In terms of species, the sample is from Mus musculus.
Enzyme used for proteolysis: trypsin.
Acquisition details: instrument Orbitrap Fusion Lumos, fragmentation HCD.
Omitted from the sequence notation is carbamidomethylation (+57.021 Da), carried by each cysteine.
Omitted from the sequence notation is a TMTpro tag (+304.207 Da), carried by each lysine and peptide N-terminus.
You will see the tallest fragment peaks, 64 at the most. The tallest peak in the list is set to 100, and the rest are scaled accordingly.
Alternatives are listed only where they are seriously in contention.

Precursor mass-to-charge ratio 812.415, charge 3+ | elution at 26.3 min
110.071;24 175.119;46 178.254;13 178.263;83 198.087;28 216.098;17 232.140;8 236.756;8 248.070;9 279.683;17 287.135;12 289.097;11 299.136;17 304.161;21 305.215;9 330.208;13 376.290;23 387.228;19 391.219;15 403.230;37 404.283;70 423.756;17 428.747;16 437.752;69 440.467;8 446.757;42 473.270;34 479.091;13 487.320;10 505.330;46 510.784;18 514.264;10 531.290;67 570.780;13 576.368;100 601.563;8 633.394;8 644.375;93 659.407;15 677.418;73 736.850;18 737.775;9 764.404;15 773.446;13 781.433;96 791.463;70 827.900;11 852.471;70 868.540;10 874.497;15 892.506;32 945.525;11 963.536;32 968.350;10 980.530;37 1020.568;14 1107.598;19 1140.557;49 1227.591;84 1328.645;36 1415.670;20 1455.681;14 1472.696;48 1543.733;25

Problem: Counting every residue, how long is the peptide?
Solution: 20 residues long.

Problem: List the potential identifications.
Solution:
1. VTATNTAGSTSCQAHLQVER (99%)

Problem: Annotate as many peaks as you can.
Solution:
y1 175.119
y2 304.161
y3 403.230
y4 531.290
y5 644.375
y6 781.433
y6++ 391.219
y7 852.471
y8 980.530
y9 1140.557
y9++ 570.780
y10 1227.591
y11 1328.645
y12 1415.670
y13 1472.696
y13++ 736.850
y14 1543.733
b1 404.283
b2 505.330
b3 576.368
b4 677.418
b5 791.463
b6 892.506
b7 963.536
b8 1020.568
b9 1107.598
y2-NH3 287.135
y4-NH3 514.264
y6-NH3 764.404
b2-H2O 487.320
b4-H2O 659.407
b5-H2O 773.446
b6-H2O 874.497
b7-H2O 945.525
a1 376.290
internal TN-H2O 198.087
internal TN 216.098
internal SC 248.070
internal CQ 289.097
H immonium 110.071
whole tag 305.215

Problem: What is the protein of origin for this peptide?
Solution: Titin (Ttn, A2ASS6), residues 33656 to 33675.

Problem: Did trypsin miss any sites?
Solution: It has none.

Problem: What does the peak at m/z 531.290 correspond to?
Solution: m/z 531.290 is due to y4, that is, the last 4 residues (QVER), charge 1+.

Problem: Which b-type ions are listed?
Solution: b1, b2, b3, b4, b5, b6, b7, b8 and b9.